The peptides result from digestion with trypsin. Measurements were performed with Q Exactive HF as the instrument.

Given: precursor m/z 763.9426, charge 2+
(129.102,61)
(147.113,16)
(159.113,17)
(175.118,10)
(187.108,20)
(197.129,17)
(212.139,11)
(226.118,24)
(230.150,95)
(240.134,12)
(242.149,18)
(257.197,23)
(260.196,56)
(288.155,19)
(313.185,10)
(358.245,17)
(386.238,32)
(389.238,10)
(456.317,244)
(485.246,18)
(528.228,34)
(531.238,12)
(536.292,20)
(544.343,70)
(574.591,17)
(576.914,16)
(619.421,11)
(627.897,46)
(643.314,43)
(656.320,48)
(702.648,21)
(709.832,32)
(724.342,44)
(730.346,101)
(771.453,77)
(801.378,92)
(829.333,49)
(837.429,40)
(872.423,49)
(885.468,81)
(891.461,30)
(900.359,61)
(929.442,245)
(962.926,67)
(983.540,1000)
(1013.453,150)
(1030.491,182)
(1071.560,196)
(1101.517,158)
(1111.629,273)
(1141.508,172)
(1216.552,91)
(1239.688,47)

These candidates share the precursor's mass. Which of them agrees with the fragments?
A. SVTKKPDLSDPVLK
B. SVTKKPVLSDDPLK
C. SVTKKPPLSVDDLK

Choice A (SVTKKPDLSDPVLK).

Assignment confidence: 0.99
Assigned peaks: y1 = 147.113, y2 = 260.196, y4 = 456.317, y7 = 771.453, y7^2+ = 386.238, y9 = 983.540, y10 = 1111.629, b2 = 187.108, b3 = 288.155, b5 = 544.343, b10 = 1071.560, b10^2+ = 536.292, y1-H2O = 129.102, a2 = 159.113, PV internal = 197.129, TK-H2O internal = 212.139, TK internal = 230.150, KK internal = 257.197, TKK internal = 358.245, PDLSD internal = 528.228